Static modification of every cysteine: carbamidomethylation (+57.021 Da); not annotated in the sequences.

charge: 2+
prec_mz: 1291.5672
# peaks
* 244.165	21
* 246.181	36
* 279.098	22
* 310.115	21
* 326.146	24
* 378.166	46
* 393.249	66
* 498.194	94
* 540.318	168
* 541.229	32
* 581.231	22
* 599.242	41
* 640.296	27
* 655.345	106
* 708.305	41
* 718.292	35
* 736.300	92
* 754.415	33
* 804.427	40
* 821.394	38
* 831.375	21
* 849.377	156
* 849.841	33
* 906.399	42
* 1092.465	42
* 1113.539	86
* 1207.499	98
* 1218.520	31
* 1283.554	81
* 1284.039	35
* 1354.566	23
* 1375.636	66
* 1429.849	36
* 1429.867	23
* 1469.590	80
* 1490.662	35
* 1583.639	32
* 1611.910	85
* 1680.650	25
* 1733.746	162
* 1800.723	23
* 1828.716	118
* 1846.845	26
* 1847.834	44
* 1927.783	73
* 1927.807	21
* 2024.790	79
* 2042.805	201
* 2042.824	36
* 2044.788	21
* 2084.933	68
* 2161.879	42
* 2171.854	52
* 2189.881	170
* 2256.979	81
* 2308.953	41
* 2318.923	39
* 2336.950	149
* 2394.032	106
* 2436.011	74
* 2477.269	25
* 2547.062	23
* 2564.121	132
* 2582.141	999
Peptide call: STHGDTHLGGEDFDNNMVDFFVK, probability 99%
Modifications: none
Theoretical neutral mass: 2581.1180 Da
Intensity explained: 64%
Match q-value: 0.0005
From protein: Heat shock protein 70 (NEMVEDRAFT_v1g195315, A7T144)
Location: 221-243
Taxon: Nematostella vectensis
Assignments: 2042.81 is b19 | 2189.88 is b20 | 540.32 is y4 | 1733.75 is y15 | 849.38 is b8 | 2336.95 is b21 | 1828.72 is b17 | 2394.03 is y21 | 655.35 is y5 | 1207.50 is b12 | 498.19 is b5 | 736.30 is b7 | 1113.54 is y9 | 2256.98 is y20 | 1469.59 is b14 | 2024.79 is b19-H2O | 2436.01 is b22 | 1927.78 is b18 | 2084.93 is y18 | 1375.64 is y11 | 393.25 is y3 | 2171.85 is b20-H2O | 1847.83 is y16+i | 906.40 is b9 | 1092.47 is b11 | 2161.88 is a20 | 599.24 is b6 | 708.31 is a7 | 2308.95 is a21 | 2318.92 is b21-H2O | 821.39 is a8 | 246.18 is y2 | 718.29 is b7-H2O | 1490.66 is y12 | 754.42 is y6 | 1583.64 is b15 | 1218.52 is b22²⁺ | 1846.85 is y16 | 1680.65 is b16-NH3 | 326.15 is b3 | 1800.72 is a17 | 1354.57 is b13 | 581.23 is b6-H2O | 310.12 is internal HGD | 831.38 is b8-H2O

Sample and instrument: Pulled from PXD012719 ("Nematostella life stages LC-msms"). The sample was prepared from Nematostella vectensis. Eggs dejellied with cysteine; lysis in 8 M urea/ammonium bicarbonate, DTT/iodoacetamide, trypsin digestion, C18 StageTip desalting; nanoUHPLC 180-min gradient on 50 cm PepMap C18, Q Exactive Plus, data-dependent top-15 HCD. Enzymatic digestion was performed using trypsin. Note that fragments of known charge are reported as if singly charged.